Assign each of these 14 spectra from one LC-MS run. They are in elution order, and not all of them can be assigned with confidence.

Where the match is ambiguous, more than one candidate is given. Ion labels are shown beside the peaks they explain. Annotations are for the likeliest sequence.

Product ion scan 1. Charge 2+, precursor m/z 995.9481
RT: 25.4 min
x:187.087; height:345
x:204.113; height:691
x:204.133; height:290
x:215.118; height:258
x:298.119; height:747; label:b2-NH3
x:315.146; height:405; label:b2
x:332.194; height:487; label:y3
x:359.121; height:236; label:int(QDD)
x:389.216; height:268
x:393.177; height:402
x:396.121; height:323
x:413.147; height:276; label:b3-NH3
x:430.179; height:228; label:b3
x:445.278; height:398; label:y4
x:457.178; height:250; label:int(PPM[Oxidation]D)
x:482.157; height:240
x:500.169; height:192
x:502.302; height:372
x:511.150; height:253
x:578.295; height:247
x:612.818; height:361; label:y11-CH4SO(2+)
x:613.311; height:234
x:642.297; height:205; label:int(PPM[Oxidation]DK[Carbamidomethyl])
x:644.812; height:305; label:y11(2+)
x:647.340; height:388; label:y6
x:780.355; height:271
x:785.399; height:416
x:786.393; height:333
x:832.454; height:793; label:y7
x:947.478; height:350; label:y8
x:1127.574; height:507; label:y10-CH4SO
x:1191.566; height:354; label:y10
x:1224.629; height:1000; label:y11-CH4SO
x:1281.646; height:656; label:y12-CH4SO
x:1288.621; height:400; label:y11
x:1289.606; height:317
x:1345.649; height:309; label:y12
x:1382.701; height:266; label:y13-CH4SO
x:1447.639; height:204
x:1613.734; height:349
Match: WQDDTGPPM[Oxidation]DK[Carbamidomethyl]SDLGQK (0.60) / WQDDTGPP[Oxidation]MDK[Carbamidomethyl]SDLGQK (0.05)

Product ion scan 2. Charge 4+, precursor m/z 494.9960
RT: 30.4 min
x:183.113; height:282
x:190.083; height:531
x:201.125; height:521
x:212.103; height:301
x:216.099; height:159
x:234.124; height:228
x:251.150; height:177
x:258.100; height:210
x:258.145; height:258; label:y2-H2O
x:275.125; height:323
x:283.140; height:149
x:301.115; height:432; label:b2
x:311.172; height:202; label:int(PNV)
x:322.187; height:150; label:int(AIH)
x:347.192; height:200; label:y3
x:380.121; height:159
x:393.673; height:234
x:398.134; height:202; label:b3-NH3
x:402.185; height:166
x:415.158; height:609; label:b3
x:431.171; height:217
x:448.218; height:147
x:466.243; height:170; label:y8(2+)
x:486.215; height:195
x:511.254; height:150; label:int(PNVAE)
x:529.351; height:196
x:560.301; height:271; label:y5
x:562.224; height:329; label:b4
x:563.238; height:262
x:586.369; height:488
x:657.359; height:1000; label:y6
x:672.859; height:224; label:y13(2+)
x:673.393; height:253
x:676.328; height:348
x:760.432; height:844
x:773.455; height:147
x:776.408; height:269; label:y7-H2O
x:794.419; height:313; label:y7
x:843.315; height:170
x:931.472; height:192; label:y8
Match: [Carbamidomethyl]-DQNFAGATAIHHPNVAEK (0.65) / D[Carbamidomethyl]QNFAGATAIHHPNVAEK (0.05)

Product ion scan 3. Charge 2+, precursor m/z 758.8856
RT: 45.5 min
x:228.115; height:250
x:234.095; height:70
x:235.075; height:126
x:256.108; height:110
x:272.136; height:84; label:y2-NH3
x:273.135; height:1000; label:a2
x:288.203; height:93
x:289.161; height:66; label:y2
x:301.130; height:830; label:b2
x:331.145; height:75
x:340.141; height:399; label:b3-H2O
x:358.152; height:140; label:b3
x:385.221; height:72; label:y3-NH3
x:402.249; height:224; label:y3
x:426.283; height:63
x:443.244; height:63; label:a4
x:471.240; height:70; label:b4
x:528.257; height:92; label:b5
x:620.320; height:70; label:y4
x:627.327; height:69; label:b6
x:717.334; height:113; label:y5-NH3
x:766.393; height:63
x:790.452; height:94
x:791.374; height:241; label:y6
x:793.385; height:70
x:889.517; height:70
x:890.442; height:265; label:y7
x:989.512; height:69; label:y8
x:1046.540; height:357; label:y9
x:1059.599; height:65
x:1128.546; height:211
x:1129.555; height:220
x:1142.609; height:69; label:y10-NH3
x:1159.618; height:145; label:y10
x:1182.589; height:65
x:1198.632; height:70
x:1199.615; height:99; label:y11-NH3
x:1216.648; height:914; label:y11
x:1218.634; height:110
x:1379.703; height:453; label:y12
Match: HYGLGVVGNW[Dioxidation]LNR (0.90)

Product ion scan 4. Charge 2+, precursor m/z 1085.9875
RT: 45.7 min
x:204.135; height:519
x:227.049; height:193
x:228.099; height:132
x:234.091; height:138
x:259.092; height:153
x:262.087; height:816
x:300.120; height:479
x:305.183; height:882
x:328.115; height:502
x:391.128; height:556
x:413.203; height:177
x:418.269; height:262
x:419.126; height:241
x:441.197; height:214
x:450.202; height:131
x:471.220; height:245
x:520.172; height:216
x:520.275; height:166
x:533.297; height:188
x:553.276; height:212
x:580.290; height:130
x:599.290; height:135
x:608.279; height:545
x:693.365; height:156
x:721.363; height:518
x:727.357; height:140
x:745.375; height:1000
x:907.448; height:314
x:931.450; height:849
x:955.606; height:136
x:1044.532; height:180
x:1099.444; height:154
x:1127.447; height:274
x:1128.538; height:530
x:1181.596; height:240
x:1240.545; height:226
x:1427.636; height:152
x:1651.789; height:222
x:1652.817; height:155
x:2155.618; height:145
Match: no confident match

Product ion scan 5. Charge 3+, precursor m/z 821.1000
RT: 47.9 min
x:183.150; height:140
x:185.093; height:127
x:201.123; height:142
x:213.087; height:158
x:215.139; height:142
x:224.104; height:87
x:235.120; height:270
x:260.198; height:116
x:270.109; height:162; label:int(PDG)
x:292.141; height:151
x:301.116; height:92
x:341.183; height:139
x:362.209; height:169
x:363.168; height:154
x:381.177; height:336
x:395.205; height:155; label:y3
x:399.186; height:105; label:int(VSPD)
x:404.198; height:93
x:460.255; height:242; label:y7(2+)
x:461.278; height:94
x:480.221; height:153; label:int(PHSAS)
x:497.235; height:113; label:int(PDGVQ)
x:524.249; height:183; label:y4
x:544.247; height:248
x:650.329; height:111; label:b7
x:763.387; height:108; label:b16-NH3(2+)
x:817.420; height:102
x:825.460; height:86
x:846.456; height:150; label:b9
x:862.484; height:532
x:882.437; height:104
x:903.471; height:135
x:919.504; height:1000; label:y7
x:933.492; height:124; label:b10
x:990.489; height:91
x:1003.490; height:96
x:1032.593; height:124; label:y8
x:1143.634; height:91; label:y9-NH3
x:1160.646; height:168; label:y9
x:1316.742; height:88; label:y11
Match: GIPHSASPVSPDGVQIPLK[Carbamidomethyl]EYGR (0.40)

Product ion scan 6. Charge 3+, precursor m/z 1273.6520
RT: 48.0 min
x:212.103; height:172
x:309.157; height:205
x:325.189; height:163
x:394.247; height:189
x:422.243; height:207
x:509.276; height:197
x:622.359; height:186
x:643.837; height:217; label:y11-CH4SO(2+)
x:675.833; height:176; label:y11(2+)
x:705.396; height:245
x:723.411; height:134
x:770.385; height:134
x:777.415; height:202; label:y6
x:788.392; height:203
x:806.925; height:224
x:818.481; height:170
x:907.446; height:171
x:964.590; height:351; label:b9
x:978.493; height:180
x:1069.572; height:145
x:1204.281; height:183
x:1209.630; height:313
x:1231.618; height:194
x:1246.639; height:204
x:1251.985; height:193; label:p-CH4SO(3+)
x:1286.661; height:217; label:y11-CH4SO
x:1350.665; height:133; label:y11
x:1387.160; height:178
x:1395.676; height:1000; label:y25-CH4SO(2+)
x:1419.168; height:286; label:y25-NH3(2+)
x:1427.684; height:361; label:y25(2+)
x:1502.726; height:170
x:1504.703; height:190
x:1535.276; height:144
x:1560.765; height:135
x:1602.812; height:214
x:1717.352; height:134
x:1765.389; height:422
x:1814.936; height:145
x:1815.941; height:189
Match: KPPNLSITIPPPEKETQAPGEQDSM[Oxidation]LPEGFQNRR isolated at M+1 (0.55)

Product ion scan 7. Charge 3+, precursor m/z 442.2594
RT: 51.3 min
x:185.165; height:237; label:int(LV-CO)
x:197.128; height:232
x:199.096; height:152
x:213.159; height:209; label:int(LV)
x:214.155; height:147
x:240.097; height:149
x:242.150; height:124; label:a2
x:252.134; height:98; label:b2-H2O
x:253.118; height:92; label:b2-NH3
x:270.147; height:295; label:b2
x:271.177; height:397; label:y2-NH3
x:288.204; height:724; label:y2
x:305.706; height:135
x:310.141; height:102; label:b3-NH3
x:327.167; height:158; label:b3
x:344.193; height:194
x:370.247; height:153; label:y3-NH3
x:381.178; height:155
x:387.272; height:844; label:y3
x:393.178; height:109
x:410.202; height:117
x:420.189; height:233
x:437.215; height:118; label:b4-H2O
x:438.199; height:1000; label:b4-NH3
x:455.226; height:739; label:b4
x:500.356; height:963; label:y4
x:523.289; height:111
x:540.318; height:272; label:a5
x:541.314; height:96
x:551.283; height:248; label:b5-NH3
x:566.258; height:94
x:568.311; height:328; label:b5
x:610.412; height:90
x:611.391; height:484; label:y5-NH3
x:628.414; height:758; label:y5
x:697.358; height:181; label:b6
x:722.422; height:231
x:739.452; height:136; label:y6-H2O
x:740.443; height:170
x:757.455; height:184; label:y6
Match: [Delta:H(2)C(2)]-KDGQIEQLVLR (0.90)

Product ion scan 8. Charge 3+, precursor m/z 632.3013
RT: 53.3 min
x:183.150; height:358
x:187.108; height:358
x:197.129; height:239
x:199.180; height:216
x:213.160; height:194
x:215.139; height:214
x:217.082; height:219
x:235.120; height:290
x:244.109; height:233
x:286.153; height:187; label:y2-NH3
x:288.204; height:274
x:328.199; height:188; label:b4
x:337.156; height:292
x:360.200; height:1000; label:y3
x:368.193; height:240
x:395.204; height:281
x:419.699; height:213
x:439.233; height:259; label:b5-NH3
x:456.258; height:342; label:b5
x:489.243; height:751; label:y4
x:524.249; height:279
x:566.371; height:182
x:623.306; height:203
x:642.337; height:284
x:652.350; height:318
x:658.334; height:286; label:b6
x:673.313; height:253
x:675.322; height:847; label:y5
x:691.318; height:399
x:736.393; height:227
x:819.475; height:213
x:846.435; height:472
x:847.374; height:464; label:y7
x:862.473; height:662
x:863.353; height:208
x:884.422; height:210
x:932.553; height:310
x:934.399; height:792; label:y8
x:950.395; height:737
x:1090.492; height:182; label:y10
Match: KGAAQW[Oxidation]FGVSGDWEGQR (0.50) / KGAAQWFGVSGDW[Oxidation]EGQR (0.15)

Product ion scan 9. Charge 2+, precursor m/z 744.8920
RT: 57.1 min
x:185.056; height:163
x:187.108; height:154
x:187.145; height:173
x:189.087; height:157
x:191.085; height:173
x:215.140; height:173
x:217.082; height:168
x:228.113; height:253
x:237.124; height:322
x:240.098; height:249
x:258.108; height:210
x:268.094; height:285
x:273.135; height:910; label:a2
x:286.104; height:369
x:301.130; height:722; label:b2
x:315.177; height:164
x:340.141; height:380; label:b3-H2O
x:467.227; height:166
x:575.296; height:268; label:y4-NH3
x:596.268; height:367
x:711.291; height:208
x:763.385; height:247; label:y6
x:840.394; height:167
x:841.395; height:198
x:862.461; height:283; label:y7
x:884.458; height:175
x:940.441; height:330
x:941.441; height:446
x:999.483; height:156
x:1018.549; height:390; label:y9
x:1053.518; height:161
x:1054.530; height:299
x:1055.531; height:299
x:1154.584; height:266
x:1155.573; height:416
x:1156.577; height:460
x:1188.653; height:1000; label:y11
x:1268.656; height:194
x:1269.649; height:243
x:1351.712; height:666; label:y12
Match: HYGLGVVGNW[Trp->Kynurenin]LNR (0.35)

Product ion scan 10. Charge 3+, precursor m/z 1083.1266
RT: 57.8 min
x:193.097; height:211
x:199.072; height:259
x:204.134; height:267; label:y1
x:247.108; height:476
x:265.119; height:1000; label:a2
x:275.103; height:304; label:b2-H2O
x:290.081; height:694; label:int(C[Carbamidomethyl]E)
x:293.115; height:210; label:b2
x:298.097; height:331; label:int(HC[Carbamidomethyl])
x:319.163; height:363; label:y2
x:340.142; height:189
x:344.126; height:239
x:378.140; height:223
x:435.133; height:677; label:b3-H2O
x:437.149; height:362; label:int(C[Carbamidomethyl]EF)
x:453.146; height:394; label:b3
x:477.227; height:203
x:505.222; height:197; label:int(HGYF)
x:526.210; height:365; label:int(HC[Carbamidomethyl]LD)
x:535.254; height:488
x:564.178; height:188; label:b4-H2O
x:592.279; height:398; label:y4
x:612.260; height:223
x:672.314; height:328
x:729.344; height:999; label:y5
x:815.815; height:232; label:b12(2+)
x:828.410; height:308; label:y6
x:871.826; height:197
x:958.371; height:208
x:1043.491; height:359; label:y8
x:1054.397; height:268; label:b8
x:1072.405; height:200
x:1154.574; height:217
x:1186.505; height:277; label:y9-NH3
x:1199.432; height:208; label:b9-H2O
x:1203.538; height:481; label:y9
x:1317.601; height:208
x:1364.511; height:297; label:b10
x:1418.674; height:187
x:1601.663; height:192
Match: EYC[Carbamidomethyl]EFMHGYFHEEATLC[Carbamidomethyl]SQVHC[Carbamidomethyl]LDK[Carbamidomethyl] (0.35) / EYC[Carbamidomethyl]EFMHGYFHEEATLC[Carbamidomethyl]SQVHC[Carbamidomethyl]LD[Carbamidomethyl]K (0.05)

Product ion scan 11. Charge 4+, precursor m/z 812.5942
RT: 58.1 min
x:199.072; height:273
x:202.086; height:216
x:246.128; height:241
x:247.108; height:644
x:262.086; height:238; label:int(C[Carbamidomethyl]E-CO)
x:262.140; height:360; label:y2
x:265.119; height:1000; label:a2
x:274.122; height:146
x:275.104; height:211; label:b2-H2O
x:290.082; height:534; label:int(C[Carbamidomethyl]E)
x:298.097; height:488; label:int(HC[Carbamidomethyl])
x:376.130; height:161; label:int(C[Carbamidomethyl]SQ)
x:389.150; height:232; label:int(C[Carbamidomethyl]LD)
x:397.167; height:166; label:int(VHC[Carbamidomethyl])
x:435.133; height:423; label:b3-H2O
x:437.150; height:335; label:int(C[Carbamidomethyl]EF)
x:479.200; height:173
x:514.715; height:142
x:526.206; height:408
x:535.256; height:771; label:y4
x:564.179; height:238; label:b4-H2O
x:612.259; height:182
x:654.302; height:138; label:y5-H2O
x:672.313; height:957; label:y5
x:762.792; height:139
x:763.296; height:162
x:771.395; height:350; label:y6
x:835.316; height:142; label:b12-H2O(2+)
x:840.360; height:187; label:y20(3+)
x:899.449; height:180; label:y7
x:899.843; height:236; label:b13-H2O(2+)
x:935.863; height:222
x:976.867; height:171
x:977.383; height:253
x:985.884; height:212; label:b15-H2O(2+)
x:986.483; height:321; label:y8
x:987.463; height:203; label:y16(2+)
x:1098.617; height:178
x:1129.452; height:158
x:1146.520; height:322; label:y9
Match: EYC[Carbamidomethyl]EFMH[Carbamidomethyl]GYFHEEATLC[Carbamidomethyl]SQVHC[Carbamidomethyl]LDK (0.15) / EYC[Carbamidomethyl]EFM[Carbamidomethyl]HGYFHEEATLC[Carbamidomethyl]SQVHC[Carbamidomethyl]LDK (0.10) / EYC[Carbamidomethyl]EFMHGYFH[Carbamidomethyl]EEATLC[Carbamidomethyl]SQVHC[Carbamidomethyl]LDK (0.05)

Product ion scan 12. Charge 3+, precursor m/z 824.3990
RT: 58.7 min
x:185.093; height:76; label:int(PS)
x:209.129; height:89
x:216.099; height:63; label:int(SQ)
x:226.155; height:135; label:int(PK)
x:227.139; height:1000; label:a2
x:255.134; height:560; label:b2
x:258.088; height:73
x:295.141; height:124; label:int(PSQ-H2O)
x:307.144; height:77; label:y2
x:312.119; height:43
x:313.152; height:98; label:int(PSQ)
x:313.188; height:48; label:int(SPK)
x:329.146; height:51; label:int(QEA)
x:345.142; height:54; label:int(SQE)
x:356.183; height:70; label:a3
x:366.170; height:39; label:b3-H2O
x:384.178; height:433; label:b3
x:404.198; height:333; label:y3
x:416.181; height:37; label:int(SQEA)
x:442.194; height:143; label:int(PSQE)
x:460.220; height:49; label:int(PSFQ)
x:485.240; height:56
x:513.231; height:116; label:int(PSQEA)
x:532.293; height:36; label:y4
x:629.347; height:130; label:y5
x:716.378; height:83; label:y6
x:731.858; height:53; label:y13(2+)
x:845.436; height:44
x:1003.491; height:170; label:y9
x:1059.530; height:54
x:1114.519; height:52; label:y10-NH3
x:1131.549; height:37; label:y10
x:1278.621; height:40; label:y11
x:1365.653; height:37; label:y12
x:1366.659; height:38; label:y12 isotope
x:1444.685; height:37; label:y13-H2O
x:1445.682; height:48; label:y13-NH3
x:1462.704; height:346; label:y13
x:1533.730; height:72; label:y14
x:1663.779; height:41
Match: [Delta:H(2)C(2)]-DLELPSQEAPSFQGTESPKPC[Carbamidomethyl]K (0.85)

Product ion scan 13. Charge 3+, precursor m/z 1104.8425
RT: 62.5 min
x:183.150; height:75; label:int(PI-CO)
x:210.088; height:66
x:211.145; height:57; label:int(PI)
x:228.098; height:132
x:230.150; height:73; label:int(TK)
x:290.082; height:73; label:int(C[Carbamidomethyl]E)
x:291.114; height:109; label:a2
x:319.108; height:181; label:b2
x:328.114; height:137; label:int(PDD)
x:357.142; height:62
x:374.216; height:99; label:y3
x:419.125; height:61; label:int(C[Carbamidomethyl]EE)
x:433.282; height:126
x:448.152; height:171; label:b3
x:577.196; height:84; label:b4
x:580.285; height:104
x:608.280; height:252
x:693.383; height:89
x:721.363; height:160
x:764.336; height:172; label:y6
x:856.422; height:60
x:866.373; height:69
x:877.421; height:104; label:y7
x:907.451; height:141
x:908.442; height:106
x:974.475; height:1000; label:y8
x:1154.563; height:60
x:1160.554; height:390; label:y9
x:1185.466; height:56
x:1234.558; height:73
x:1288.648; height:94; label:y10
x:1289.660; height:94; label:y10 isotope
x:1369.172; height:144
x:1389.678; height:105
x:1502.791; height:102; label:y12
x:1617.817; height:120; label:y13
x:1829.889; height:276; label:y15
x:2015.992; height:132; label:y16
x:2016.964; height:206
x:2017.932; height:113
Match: [Carbamidomethyl]-TC[Carbamidomethyl]EEPASSGAHIWPDDITKWPIC[Carbamidomethyl]TEQAR (0.90)

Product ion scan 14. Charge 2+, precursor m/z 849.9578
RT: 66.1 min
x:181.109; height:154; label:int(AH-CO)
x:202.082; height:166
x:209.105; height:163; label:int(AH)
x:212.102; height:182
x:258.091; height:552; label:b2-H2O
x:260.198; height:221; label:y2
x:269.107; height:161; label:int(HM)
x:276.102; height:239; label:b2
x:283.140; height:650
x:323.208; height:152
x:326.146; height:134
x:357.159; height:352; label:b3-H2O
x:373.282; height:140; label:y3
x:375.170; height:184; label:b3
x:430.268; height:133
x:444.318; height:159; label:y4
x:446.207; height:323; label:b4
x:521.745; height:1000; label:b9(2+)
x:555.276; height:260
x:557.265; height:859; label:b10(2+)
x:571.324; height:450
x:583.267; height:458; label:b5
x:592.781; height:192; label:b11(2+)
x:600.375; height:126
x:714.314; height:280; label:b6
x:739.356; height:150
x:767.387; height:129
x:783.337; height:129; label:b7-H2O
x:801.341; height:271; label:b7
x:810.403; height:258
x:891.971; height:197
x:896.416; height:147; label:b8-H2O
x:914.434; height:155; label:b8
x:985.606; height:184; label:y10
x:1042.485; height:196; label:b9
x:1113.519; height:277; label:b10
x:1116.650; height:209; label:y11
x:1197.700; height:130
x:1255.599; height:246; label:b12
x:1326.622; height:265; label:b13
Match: [Carbamidomethyl]-MSVAHMSLQAAAALLK (0.60) / M[Carbamidomethyl]SVAHMSLQAAAALLK (0.10)

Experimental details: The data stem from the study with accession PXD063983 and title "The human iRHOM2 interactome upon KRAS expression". The biological source of the sample is Homo sapiens. Sample details: material: cells (anti-HA immunoprecipitate); genotype: HA-iRhom2 wild type; treatment: KRAS G12V expression; medium: DMEM high glucose with 10% FBS; extract: anti-HA pull-down, on-bead tryptic digest. Protein cleavage by trypsin. For these measurements the instrument was Q Exactive and fragmentation was done by HCD.